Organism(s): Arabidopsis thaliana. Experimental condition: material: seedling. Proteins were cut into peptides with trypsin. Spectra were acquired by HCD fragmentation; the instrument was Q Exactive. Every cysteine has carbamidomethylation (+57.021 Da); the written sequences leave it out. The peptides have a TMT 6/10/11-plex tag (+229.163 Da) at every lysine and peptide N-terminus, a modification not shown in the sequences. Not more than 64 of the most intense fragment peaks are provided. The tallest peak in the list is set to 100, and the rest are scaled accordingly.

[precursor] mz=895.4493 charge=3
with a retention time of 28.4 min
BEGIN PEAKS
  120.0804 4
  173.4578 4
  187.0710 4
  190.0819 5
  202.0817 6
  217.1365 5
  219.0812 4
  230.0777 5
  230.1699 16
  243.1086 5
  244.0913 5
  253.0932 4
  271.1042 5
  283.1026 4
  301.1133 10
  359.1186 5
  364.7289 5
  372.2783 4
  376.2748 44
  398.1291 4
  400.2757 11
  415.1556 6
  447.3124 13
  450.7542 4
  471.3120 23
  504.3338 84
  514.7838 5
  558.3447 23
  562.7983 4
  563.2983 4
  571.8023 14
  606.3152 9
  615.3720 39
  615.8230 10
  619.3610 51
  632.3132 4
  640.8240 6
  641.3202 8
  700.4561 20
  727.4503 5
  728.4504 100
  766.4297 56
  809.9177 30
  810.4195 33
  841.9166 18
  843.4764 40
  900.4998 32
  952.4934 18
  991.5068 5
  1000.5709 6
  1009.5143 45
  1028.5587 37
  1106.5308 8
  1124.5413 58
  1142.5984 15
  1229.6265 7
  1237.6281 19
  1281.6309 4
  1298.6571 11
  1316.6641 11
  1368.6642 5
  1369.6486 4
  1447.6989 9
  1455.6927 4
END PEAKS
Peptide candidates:
1) GLASGLN(deam)GQNSSMIDGGEFDGAK: 99%
Modifications: deamidation on N7
Elemental formula: C107[13C]8H184N28[15N]2O41S
Theoretical neutral mass: 2683.3165 Da
Matched intensity: 81%
Bonds covered: 20 of 22
Precursor neutral mass: 2683.326 Da
Order not fixed by the main ion series: G1-L2, G17-E18
Assigned peaks:
mz,ion
376.2748,y1
447.3124,y2
504.3338,y3
619.3610,y4
766.4297,y5
952.4934,y7
1009.5143,y8
1124.5413,y9
1237.6281,y10
1368.6642,y11
1455.6927,y12
400.2757,b2
471.3120,b3
558.3447,b4
615.3720,b5
728.4504,b6
843.4764,b7
900.4998,b8
1028.5587,b9
1142.5984,b10
1229.6265,b11
1316.6641,b12
1447.6989,b13
991.5068,y8-H2O
1106.5308,y9-H2O
1298.6571,b12-H2O
372.2783,a2
700.4561,a6
187.0710,int GE
202.0817,int NS
219.0812,int SM
230.0777,int DGG
243.1086,int QN
244.0913,int GGE
301.1133,int N(deam)GQ
359.1186,int DGGE
415.1556,int N(deam)GQN
120.0804,Imm-F
230.1699,tag ion